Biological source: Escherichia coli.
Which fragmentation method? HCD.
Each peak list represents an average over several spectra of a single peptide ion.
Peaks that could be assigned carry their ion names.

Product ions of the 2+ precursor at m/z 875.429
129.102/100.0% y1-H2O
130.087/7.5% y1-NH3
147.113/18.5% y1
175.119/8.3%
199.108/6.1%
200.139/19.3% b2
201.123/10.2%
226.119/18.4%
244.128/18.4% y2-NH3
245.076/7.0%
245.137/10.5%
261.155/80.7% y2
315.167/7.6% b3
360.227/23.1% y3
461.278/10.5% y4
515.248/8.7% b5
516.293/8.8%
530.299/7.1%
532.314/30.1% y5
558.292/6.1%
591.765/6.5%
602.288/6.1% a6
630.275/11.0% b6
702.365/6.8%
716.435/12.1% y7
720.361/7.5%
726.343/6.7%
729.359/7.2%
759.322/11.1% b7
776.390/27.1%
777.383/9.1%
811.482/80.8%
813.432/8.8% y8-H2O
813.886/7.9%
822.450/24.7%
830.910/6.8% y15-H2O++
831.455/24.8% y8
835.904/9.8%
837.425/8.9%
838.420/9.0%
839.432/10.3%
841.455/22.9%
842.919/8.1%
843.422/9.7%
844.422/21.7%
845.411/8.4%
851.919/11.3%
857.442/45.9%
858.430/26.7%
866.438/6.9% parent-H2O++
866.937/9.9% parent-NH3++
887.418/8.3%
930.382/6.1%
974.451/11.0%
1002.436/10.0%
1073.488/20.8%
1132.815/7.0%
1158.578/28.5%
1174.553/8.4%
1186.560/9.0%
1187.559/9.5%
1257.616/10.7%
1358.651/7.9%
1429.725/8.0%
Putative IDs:
* AKDEADEK(+31.99)DAIATVNK (0.99)
Mods: dioxidation on K8 | Chemical formula: C71H120N20O31 | From protein: Small ribosomal subunit protein bS1 (rpsA, P0AG67) | Location: 521-536 | Residues whose order the peaks leave open: A1-K2, E4-A5, A10-I11